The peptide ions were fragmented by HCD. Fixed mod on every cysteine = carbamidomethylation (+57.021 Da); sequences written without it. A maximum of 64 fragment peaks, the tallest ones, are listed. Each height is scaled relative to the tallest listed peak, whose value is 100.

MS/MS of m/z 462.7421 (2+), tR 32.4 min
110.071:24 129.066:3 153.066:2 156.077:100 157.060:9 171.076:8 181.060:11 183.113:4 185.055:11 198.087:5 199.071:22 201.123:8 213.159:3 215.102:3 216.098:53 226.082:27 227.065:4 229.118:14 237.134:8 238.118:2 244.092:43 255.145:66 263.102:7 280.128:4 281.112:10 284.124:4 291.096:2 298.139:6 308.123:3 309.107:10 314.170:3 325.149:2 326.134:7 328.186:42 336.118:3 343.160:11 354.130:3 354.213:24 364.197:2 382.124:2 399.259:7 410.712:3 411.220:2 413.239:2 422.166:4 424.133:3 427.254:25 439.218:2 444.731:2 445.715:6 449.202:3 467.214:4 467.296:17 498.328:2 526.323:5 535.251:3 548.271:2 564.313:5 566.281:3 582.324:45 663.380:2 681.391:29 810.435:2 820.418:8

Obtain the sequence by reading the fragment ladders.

With m/z 462.7421 and charge 2+, the precursor has a neutral mass of 923.470 Da.

y fragments, read from the C-terminus, starting with one water and one proton (19.018):
y1 156.077: +137.059 = H
y2 255.145: +99.068 = V
y3 354.213: +99.068 = V
y4 467.296: +113.083 = L/I
y5 582.324: +115.028 = D
y6 681.391: +99.067 = V
y7 810.435: +129.044 = E
Final y -> MH+: 114.04 = N

The b series goes from the N-terminus, and its starting value is a proton (1.007):
b2 244.092: +243.085 = a gap that fits D + Q, or E + N, or G + W (order open)
b3 343.160: +99.068 = V

matched_peptide = NEVDLVVH; calculated_mass = 923.471 Da. The masses do not tell L from I, so that choice is not read from the ladders.

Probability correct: 0.99
Interpreted peaks:
H immonium	110.071
y1	156.077
int(EV-CO)	201.123
int(LV)	213.159
int(VD)	215.102
a2	216.098
b2-H2O	226.082
b2-NH3	227.065
int(EV)	229.118
y2-H2O	237.134
b2	244.092
y2	255.145
b3-H2O	325.149
b3-NH3	326.134
int(VDL)	328.186
b3	343.160
y3	354.213
int(VDLV)	427.254
y4	467.296
y5-H2O	564.313
y5	582.324
y6-H2O	663.380
y6	681.391
y7	810.435